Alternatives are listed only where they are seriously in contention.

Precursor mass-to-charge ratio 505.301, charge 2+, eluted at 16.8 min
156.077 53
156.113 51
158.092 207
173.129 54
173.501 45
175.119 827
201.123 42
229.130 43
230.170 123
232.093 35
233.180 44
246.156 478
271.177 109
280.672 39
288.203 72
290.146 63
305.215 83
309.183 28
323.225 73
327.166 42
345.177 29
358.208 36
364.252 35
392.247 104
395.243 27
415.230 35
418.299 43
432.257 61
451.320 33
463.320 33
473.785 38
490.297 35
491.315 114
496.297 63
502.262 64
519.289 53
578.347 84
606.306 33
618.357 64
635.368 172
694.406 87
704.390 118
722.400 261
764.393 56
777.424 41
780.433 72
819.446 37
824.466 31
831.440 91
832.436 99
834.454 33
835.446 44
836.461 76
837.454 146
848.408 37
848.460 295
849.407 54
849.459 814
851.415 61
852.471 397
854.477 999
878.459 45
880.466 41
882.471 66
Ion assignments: y1 = 175.119, y2 = 288.203, y4 = 432.257, y5 = 519.289, y6 = 618.357, b1 = 392.247, b2 = 491.315, b3 = 578.347, b4 = 635.368, b5 = 722.400, y1-NH3 = 158.092, y2-NH3 = 271.177, y3-NH3 = 358.208, y4-NH3 = 415.230, y5-NH3 = 502.262, b5-H2O = 704.390, a1 = 364.252, a2 = 463.320, a5 = 694.406, precursor-H2O++ = 496.297, SGS internal = 232.093, SGSL internal = 345.177, cleaved tag = 305.215
Match: [TMTpro]-SVSGSLR
ID confidence: very high, 99%
Next best: none close
Mods: a TMTpro tag on the N-terminus | Molecular formula: C36[13C]7H77N11[15N]2O14 | Backbone bonds with an ion: 6 of 6 | Observed mass: 1008.587 Da | Order not fixed by the main ion series: none

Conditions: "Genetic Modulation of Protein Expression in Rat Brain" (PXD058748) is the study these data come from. Species: Rattus norvegicus. Sample conditions: material: whole brain. The protein sample was treated with trypsin for digestion. Instrument: Orbitrap Fusion (fragmentation by HCD).